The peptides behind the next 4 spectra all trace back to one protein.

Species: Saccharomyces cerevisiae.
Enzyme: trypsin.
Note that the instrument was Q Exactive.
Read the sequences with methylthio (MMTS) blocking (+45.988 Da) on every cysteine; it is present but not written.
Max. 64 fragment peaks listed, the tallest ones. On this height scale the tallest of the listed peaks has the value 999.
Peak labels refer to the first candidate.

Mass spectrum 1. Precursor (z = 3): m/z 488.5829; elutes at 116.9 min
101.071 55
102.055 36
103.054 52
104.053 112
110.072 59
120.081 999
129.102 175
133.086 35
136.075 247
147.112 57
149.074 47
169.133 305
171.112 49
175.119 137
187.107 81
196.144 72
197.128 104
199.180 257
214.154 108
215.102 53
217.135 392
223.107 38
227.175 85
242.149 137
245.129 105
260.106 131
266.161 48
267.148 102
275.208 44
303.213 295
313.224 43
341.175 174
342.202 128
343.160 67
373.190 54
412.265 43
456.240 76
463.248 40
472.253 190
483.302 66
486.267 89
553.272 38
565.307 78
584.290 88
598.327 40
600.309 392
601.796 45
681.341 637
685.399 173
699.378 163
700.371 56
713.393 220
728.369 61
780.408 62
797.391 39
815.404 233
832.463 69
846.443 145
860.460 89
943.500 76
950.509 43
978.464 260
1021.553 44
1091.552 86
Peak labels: imm. Q 101.07, imm. M 104.05, imm. F 120.08, imm. Y 136.08, y1 175.12, a2 217.14, b2 245.13, y2 303.21, b3 373.19, b4 486.27, y4 565.31, y9-17(2+) 601.80, y5 728.37, y6-18 797.39, y6 815.40, y7 978.46, y8 1091.55
Peptide candidates:
1) IMQIYSYFDKR [99%]
Apparently also in the isolation window: TRVENLFFPFTDAHKK, charge 4, m/z 488.26; its peaks: y1 147.11, y2 275.21, y3 412.27, y4 483.30, y5 598.33, b5 600.31, y6 699.38, b6 713.39, y7 846.44, b7 860.46, y8 943.50

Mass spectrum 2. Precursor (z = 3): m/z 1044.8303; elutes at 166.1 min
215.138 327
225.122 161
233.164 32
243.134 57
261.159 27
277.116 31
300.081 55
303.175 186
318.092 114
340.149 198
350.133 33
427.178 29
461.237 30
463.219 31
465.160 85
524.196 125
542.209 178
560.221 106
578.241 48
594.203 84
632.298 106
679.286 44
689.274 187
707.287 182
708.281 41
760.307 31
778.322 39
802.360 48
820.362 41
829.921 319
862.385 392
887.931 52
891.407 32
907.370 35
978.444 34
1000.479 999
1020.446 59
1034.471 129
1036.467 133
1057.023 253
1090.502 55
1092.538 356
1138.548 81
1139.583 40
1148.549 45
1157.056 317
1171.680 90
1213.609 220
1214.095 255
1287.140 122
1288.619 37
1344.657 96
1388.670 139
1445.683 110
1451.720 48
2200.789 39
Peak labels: a2 215.14, b2-18 225.12, int. FL-28 233.16, b2 243.13, int. FL 261.16, int. DSD-18 300.08, y2 303.18, int. DSD 318.09, b3-18 340.15, int. SDF 350.13, b4-18 427.18, int. FLEA 461.24, int. SDFL 463.22, int. DSDF 465.16, b5-18 542.21, b5 560.22, y5 632.30, b6-18 689.27, b6 707.29, b7-18 802.36, b7 820.36, y14(2+) 829.92, y7 862.39, y17(2+) 1000.48, b9 1020.45, y18(2+) 1057.02, y9 1090.50, y19(2+) 1092.54, y20-17(2+) 1148.55, y20(2+) 1157.06, y21(2+) 1213.61, y22(2+) 1287.14, y23(2+) 1344.66, y25(2+) 1445.68
Peptide candidates:
1) EIDSDFLEAIPEDIREGILDTEAEEQR [99%]

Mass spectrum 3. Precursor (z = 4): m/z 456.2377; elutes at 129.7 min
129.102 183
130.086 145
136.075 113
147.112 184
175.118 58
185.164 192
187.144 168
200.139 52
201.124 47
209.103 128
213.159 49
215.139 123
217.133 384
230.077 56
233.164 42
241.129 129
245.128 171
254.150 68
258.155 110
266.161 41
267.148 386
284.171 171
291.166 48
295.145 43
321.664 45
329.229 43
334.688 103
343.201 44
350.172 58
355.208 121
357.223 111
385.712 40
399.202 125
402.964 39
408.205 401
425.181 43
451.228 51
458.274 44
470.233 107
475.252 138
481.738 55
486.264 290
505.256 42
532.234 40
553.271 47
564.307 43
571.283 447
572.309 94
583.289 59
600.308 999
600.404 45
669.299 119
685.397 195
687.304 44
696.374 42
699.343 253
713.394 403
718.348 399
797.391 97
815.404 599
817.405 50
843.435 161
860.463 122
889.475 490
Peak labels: y1-18 129.10, y1-17 130.09, y1 147.11, int. AH 209.10, int. FP-28 217.13, b2-17 241.13, int. FP 245.13, b2 258.16, y2-18 266.16, y2-17 267.15, y2 284.17, int. FF 295.15, a3 329.23, y3 355.21, b3 357.22, y7-18(2+) 399.20, y7(2+) 408.21, a4 458.27, y4 470.23, y8(2+) 481.74, b4 486.26, y5-18 553.27, y5 571.28, a5 572.31, b5 600.31, int. PFTDAH 669.30, a6 685.40, b6 713.39, y6 718.35, y7-18 797.39, y7 815.40, b7-17 843.44, b7 860.46
Peptide candidates:
1) TRVENLFFPFTDAHK [99%]

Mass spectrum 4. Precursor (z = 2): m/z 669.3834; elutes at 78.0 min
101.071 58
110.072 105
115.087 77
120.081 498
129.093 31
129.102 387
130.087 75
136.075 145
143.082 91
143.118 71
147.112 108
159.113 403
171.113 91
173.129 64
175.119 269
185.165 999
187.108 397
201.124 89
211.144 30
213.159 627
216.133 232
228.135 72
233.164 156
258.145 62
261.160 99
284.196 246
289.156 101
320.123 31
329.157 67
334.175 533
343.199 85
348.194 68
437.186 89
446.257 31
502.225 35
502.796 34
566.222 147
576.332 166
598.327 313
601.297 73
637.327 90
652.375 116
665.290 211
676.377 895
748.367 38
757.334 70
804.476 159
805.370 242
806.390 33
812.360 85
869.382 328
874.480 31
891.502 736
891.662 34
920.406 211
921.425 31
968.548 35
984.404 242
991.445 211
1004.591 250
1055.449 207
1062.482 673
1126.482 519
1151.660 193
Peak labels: imm. Q 101.07, imm. F 120.08, imm. Y 136.08, a2 159.11, y1 175.12, b2 187.11, b3 334.18, int. FIS 348.19, y7(2+) 446.26, y8(2+) 502.80, y9(2+) 576.33, y5 676.38, y6 804.48, y7-17 874.48, y7 891.50, y8 1004.59, y9 1151.66
Peptide candidates:
1) SVFISKPYIQR [99%]
Apparently also in the isolation window: IVAADGFVEM[+15.9949]DR, charge 2, m/z 669.82; its peaks: b2 213.16, b3 284.20, y4 566.22, y5 665.29, y6 812.36, y7 869.38, y8 984.40, y9 1055.45, y10 1126.48

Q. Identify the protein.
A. E3 ubiquitin-protein ligase TOM1 (TOM1, Q03280).